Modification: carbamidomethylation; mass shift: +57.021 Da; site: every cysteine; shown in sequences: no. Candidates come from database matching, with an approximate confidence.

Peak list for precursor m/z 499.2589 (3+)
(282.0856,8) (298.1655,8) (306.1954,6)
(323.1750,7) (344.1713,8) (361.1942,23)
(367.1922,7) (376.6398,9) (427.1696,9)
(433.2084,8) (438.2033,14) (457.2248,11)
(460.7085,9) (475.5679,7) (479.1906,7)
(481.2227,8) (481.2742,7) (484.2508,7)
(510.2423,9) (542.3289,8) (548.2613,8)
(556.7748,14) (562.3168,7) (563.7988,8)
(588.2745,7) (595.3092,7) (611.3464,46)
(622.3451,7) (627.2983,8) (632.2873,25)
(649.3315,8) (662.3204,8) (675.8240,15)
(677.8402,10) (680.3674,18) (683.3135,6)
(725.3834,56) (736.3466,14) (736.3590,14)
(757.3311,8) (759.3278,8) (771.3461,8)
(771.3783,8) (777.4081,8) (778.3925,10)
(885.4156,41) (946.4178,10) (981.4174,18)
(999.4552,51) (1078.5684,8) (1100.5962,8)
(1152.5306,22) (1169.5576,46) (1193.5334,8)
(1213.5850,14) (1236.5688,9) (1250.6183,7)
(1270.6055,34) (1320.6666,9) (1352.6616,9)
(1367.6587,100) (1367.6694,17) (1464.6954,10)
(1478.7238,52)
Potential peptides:
1. KPTGLNCNLHWR 99%
PTMs: only the fixed ones | Monoisotopic mass: 1494.7514 Da | Precursor mass error: +2.3 ppm | Bonds covered: 9 of 11 | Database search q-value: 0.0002 | Organism: Mus musculus | Precursor neutral mass: 1494.755 Da | Residues the ladder does not order: L9-H10, W11-R12
Peak identities:
y2: 361.19
y5: 725.38
y7: 999.46
y8++: 556.77
y9: 1169.56
y10: 1270.61
y11: 1367.66
b6: 611.35
b7: 771.38
b8: 885.42
y2-NH3: 344.17
y3-NH3: 481.22
y8-NH3++: 548.26
y9-NH3: 1152.53
y10-NH3++: 627.30
y11-NH3++: 675.82
b4-NH3: 367.19

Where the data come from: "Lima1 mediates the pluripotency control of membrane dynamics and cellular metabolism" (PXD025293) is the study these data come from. The sample was taken from Mus musculus. The protease used was trypsin. The instrument was timsTOF Pro. Peaks come from MaxQuant's processed lists, in which most multiply charged fragments are given as 1+.